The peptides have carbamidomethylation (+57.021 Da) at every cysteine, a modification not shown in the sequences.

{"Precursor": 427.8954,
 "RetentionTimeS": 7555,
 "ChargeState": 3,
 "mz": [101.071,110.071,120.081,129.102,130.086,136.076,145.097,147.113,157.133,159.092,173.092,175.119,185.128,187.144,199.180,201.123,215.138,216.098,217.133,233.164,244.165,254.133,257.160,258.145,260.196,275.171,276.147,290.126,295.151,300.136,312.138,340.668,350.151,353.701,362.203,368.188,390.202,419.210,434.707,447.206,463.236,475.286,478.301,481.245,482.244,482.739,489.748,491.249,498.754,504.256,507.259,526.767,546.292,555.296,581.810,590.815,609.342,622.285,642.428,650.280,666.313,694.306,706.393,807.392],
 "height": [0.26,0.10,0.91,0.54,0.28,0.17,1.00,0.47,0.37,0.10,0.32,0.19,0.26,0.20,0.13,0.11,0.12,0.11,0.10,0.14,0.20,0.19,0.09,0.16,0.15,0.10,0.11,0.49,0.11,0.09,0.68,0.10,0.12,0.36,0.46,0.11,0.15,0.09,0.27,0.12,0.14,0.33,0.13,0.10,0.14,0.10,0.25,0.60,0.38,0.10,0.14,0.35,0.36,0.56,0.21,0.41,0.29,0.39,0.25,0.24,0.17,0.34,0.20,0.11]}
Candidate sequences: {"TAIAIDAIISQK, carrying a calcium ion in place of two protons (+37.947 Da) at an undetermined site": "90%"}
Observed mass: 1280.664 Da
Fragment assignments: y1 147.113 | y2 275.171 | y3 362.203 | y4 475.286 | y8++ 463.236 | y9++ 498.754 | y10++ 555.296 | y11++ 590.815 | b2 173.092 | b7 694.306 | b8 807.392 | y1-H2O 129.102 | y1-NH3 130.086 | y2-H2O 257.160 | y2-NH3 258.145 | y9-H2O++ 489.748 | y10-H2O++ 546.292 | y11-H2O++ 581.810 | a2 145.097 | a7 666.313 | immonium Q 101.071

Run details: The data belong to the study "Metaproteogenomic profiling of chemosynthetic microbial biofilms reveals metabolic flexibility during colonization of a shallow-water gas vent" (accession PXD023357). Sample conditions: organism: microbial mat metagenome (Epsilon- and Gammaproteobacteria); material: filamentous microbial biofilm; setting: shallow-water marine gas vent, about 3 m depth; extract: total protein, Laemmli buffer and urea, in-gel trypsin digest; method: label-free nanoLC-MS/MS, C18, Q Exactive HF, data-dependent acquisition. Peptides were generated by digestion with trypsin.